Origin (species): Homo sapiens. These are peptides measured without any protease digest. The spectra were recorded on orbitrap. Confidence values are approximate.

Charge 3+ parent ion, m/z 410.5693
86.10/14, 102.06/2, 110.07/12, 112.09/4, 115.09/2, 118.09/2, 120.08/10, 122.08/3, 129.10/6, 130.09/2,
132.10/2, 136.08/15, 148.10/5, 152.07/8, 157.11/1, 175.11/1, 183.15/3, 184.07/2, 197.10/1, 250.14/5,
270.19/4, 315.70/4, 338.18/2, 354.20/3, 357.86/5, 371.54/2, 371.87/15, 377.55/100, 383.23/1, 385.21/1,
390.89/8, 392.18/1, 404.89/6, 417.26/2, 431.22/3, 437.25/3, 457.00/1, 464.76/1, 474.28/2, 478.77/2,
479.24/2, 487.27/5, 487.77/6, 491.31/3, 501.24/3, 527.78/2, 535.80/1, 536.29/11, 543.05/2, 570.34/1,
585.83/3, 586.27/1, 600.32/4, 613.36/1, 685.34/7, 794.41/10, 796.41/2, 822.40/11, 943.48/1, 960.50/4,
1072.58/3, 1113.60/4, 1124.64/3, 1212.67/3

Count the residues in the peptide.
Residue count: 9.

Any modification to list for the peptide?
None.

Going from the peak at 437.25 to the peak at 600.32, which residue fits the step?
Peak-to-peak difference 163.07; matches tyrosine (Y), residue mass 163.06.

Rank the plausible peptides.
RLFGRYYRV
Probability: 99%

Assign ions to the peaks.
118.09,y1
437.25,y3
600.32,y4
960.50,y7
270.19,b2
417.26,b3
474.28,b4
315.70,b5²⁺
478.77,b7²⁺
796.41,y6-NH3
943.48,y7-NH3
613.36,b5-NH3
404.89,precursor-NH3³⁺
86.10,imm. L/I
112.09,imm. R-NH3
120.08,imm. F
136.08,imm. Y

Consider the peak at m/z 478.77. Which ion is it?
m/z 478.77, ion b7²⁺, the first 7 residues (RLFGRYY), charge 2+.

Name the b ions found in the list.
b2, b3, b4, b5 and b7.

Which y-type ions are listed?
y1, y3, y4 and y7.

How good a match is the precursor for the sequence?
Computed m/z 410.5682, giving +2.6 ppm error.